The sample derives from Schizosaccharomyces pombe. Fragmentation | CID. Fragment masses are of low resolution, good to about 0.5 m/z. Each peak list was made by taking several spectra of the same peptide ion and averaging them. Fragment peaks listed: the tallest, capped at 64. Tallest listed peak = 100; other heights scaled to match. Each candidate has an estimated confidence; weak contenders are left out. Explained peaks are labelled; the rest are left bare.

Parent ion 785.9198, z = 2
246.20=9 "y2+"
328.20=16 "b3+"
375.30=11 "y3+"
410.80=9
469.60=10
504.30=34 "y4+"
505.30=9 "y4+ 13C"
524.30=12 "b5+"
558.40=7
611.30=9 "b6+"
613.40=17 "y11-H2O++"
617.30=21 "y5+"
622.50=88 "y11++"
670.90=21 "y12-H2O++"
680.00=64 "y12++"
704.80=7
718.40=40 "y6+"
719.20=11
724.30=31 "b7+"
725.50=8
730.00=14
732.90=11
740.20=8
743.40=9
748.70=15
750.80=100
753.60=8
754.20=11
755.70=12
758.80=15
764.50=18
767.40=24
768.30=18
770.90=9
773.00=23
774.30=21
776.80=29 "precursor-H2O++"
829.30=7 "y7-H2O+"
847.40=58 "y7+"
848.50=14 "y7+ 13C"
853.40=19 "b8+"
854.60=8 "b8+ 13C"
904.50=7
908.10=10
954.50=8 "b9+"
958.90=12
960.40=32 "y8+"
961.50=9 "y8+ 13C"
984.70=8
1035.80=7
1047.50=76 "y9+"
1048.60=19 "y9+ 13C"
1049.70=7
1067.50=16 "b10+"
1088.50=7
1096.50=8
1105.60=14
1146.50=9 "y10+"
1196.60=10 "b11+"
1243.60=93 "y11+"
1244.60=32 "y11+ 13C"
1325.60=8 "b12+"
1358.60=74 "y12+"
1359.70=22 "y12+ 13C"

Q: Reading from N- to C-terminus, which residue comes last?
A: Arginine (R)

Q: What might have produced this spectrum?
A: LVDPVSLETLEEAR (prob. 99%)

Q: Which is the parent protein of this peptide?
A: Putative RNA polymerase II subunit B1 CTD phosphatase rtr1 (SPAC23A1.16c, O42853), residues 49 to 62.

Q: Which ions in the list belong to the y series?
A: y2, y3, y4, y5, y6, y7, y8, y9, y10, y11 and y12.